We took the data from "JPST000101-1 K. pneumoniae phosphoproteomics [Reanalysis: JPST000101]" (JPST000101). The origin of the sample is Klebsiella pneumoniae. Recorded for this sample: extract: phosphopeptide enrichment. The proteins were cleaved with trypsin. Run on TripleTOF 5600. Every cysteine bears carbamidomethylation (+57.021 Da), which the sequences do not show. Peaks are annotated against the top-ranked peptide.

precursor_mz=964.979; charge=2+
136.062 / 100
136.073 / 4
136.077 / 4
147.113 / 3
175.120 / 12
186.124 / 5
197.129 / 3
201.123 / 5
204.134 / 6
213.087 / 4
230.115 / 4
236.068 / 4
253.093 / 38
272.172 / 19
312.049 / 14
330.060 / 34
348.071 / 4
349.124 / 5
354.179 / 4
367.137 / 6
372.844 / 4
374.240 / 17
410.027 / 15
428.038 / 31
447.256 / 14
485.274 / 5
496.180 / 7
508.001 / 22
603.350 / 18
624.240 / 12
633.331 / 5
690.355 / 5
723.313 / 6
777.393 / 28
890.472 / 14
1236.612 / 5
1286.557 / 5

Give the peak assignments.
147.113  y1 +K
204.134  y2 +G
374.240  y4 +GL
603.350  y6 +TQ
253.093  b2 +DH
367.137  b3 +N
496.180  b4 +E
624.240  b5 +Q
723.313  b6 +V
186.124  y2-H2O
485.274  y5-NH3
349.124  b3-H2O

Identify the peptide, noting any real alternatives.
DHNEQVSFAQAVTQGLGK
Conf.: very strong

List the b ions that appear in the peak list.
b2, b3, b4, b5 and b6.

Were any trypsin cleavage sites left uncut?
Zero.

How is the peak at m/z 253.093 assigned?
At m/z 253.093: b2, corresponding to the first 2 residues (DH), charge 1+.